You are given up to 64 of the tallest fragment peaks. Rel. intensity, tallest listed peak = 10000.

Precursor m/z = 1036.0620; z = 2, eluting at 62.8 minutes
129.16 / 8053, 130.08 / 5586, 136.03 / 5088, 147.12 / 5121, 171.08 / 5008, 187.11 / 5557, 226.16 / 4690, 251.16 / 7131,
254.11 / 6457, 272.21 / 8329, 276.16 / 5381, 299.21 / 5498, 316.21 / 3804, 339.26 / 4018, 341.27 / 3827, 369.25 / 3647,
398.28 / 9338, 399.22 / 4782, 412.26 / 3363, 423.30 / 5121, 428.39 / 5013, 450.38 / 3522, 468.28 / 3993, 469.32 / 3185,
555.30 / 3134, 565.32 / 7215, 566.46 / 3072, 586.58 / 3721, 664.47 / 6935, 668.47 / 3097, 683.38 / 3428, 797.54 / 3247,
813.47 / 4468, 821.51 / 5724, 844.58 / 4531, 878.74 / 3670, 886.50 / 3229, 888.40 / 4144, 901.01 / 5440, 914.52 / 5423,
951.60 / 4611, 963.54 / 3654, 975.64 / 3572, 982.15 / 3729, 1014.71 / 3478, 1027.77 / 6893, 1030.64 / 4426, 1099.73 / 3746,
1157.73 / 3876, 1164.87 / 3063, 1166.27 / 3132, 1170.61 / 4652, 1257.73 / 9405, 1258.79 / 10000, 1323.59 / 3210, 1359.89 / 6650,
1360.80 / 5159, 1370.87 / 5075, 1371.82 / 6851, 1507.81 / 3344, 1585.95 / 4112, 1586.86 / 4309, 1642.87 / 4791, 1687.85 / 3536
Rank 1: VATLTSQLSANAHLVAAFEK, probability 0.99
Calculated mass: 2070.1110 Da; Matched intensity: 34%; Neutral mass: 2070.109 Da
Peak annotations:
129.16	y1-H2O
147.12	y1
171.08	b2
272.21	b3
276.16	y2
423.30	y3
468.28	b5-H2O
555.30	b6-H2O
565.32	y5
566.46	y5 iso1
664.47	y6
683.38	b7-H2O
914.52	y8
1099.73	y10
1157.73	b12
1170.61	y11
1257.73	y12
1370.87	y13
1585.95	y15
1586.86	y15 iso1

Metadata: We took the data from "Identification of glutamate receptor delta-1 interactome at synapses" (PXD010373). The biological source of the sample is Mus musculus. Experimental condition: strain: Swiss; material: brain synaptic membrane fraction; time: postnatal day 15; extract: immunoprecipitation, on-bead tryptic digest. Protease for the digest: trypsin. Instrument: Orbitrap Fusion Lumos; fragmentation: HCD. Fragment tolerance: 0.5 m/z.